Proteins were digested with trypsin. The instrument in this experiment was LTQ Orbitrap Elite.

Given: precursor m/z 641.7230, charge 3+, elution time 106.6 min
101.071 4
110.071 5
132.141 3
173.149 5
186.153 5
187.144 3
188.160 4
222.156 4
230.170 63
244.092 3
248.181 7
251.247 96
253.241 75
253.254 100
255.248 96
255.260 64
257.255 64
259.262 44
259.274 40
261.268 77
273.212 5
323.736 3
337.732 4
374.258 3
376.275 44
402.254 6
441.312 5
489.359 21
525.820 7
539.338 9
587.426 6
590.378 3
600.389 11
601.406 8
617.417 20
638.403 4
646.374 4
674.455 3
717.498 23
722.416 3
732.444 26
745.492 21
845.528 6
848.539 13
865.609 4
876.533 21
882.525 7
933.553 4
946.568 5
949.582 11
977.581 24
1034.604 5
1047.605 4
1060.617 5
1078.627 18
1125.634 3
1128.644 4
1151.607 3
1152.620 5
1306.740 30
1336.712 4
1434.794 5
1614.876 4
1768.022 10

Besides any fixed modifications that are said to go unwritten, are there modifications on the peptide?
Yes, as follows: a TMT 6/10/11-plex tag on the N-terminus, a TMT 6/10/11-plex tag on K1 and a TMT 6/10/11-plex tag on K11.

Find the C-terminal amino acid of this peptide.
Lysine, written K.

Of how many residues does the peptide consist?
11 residues in total.

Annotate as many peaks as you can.
376.275 is y1; 489.359 is y2; 617.417 is y3; 732.444 is y4; 845.528 is y5; 946.568 is y6; 1336.712 is y10; 587.426 is b1; 674.455 is b2; 337.732 is b2(2+); 745.492 is b3; 876.533 is b4; 977.581 is b5; 1078.627 is b6; 1306.740 is b8; 1434.794 is b9; 600.389 is y3-NH3; 1060.617 is b6-H2O; 717.498 is a3; 848.539 is a4; 949.582 is a5; 101.071 is imm(Q); 230.170 is cleaved tag

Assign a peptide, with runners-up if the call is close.
1) [TMT6plex]-K[TMT6plex]SAMTTLDQLK[TMT6plex]: firm